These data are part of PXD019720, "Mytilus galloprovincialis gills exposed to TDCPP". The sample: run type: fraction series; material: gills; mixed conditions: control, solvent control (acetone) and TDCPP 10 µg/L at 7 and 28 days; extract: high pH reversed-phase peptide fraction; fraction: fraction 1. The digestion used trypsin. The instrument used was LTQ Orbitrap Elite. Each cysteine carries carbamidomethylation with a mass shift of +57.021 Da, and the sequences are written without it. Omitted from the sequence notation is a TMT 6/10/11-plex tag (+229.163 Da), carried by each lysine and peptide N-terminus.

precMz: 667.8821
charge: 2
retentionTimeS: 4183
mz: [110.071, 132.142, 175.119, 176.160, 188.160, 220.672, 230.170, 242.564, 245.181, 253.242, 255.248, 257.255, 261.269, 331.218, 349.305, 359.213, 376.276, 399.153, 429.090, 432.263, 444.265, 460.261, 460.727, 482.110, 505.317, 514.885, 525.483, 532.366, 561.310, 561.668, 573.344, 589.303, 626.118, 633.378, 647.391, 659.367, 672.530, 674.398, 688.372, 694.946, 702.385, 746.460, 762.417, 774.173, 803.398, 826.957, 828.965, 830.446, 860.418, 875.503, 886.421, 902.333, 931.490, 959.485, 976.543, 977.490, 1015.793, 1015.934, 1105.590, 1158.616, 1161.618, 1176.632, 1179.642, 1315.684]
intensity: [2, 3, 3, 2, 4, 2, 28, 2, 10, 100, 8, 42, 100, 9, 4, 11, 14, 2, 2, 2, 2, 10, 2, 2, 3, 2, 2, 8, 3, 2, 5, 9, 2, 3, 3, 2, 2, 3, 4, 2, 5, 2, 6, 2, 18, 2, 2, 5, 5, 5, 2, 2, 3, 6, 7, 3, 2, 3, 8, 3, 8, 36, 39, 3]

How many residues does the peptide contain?
8 residues in total.

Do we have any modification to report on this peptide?
Modified: yes (deamidation on N5).

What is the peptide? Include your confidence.
ETEVN[+0.9840]GVK [99%]

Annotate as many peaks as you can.
230.170 whole tag; 331.218 a1; 359.213 b1; 376.276 y1; 432.263 a2; 460.261 b2; 532.366 y3; 561.310 a3; 589.303 b3; 647.391 y4; 659.367 p-17^2; 688.372 b4; 746.460 y5; 803.398 b5; 860.418 b6; 875.503 y6; 931.490 a7; 959.485 b7; 976.543 y7

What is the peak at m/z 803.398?
The ion at m/z 803.398 is b5, corresponding to the first 5 residues (ETEVN), charge 1+.

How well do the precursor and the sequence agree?
Calculated m/z 667.8820 implies an error of +0.1 ppm.

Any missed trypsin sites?
Zero missed sites.

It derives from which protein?
Adenylyl cyclase-associated protein (MGAL_10B048341, A0A8B6HDD1), residues 19 to 26.